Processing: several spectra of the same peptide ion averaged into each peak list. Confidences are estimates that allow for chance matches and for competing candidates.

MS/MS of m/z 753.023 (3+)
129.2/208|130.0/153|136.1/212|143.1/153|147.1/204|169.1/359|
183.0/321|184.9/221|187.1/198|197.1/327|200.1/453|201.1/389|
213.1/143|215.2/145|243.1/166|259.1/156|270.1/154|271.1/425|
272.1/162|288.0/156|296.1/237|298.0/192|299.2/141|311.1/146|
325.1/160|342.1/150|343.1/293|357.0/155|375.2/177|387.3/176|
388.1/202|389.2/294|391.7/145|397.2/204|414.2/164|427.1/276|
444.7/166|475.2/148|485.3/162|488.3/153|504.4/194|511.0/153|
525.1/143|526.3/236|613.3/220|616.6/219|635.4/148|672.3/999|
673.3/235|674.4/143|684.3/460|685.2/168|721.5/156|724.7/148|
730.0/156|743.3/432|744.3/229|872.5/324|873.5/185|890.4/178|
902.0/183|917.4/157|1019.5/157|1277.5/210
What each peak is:
y1 +K 147.1
y3 +EV 375.2
y4 +E 504.4
y6 +PA 672.3
y7 +A 743.3
y8 +E 872.5
y9 +M(ox) 1019.5
y11 +EE 1277.5
b4 343.1
b5 +A 414.2
b2-H2O 183.0
b4-H2O 325.1
b5-NH3 397.2
b14-H2O^2 684.3
y6 iso1 673.3
y7 iso1 744.3
y8 iso1 873.5
Best hit: AQ(deam)AAAEAAPVVEEM(ox)EAPAEEVK
How sure: 0.99
Modified residues: deamidation on Q2 and oxidation on M14
Theoretical neutral mass: 2256.0468 Da
Matched intensity: 35%

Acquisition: The sample was taken from Zea mays. Precursors were fragmented using HCD. MS2 resolution: low (0.5 m/z tolerance).